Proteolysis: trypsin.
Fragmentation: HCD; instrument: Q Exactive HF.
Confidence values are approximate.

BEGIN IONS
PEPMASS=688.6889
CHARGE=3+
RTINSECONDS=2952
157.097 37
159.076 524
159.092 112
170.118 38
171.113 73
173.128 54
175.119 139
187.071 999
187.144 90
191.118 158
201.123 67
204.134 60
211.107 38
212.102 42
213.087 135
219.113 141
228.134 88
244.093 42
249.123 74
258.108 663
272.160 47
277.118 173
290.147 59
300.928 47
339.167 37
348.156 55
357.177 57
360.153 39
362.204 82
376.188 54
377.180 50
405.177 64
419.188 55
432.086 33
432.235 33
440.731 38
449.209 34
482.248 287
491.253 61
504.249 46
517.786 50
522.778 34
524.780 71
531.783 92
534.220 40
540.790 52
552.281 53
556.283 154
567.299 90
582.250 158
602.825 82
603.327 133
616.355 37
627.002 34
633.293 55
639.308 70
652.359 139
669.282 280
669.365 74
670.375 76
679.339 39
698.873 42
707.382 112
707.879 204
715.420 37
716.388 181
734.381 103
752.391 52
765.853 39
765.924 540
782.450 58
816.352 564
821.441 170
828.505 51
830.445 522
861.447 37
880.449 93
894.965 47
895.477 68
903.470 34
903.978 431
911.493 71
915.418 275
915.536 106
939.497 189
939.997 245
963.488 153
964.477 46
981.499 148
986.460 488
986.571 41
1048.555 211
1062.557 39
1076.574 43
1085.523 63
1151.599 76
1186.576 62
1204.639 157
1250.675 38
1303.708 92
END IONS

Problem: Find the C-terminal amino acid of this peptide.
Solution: K, lysine.

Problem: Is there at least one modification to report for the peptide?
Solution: No modifications to list.

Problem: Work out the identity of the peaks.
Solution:
* 204.13 = y2
* 362.20 = y4
* 556.28 = y6
* 669.37 = y7
* 782.45 = y8
* 911.49 = y9
* 1048.56 = y10
* 524.78 = y10^2
* 1204.64 = y12
* 602.83 = y12^2
* 1303.71 = y13
* 652.36 = y13^2
* 716.39 = y14^2
* 765.92 = y15^2
* 830.45 = y16^2
* 903.98 = y17^2
* 939.50 = y18^2
* 187.07 = b2
* 258.11 = b3
* 405.18 = b4
* 534.22 = b5
* 633.29 = b6
* 880.45 = b17^2
* 707.38 = y14-H2O^2
* 707.88 = y14-NH3^2
* 821.44 = y16-H2O^2
* 894.97 = y17-H2O^2
* 159.08 = a2
* 377.18 = a4
* 157.10 = int. VG
* 171.11 = int. LG
* 191.12 = int. AF-CO
* 219.11 = int. AF
* 228.13 = int. VQ
* 249.12 = int. FE-CO
* 277.12 = int. FE
* 290.15 = int. AAF
* 339.17 = int. EVQ-H2O
* 348.16 = int. AFE
* 357.18 = int. EVQ
* 376.19 = int. FEV
* 504.25 = int. FEVQ
* 940.00 = y18^2 isotope

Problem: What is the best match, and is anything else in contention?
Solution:
- DAAFEVQVGVHELLGHGTGK, probability 99%

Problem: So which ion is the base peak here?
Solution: m/z 187.071 is identified as b2, representing the first 2 residues (DA), charge 1+.

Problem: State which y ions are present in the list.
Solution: y2, y4, y6, y7, y8, y9, y10, y12, y13, y14, y15, y16, y17 and y18.